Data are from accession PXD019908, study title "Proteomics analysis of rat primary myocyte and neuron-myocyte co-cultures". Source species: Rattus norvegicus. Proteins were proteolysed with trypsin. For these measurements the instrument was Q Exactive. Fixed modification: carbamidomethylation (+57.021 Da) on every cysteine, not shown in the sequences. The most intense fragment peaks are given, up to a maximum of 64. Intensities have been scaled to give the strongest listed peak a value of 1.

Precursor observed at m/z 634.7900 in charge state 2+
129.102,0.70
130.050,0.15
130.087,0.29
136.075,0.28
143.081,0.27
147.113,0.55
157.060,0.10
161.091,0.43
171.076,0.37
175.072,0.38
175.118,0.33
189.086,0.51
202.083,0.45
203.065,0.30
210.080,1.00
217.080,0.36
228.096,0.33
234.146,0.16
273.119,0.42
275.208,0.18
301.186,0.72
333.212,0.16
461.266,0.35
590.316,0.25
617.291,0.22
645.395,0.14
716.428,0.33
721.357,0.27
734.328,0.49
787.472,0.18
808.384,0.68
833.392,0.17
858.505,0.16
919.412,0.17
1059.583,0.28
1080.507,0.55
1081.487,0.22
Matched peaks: 147.113 is y1 +K | 333.212 is y3 +SV | 461.266 is y5 +GA | 590.316 is y6 +E | 721.357 is y7 +M | 808.384 is y8 +S | 1080.507 is y11 +GSQ | 189.086 is b2 +ST | 129.102 is y1-H2O | 130.087 is y1-NH3 | 919.412 is y9-NH3 | 171.076 is b2-H2O | 228.096 is b3-H2O | 161.091 is a2 | 273.119 is internal GSQ
Putative peptide: STGSQSMEGASVK (prob. 0.99)
Mass error: -4.7 ppm
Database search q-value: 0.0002
Precursor neutral mass: 1267.565 Da
Residues the ladder does not order: S1-T2, G3-Q5, G9-A10, S11-V12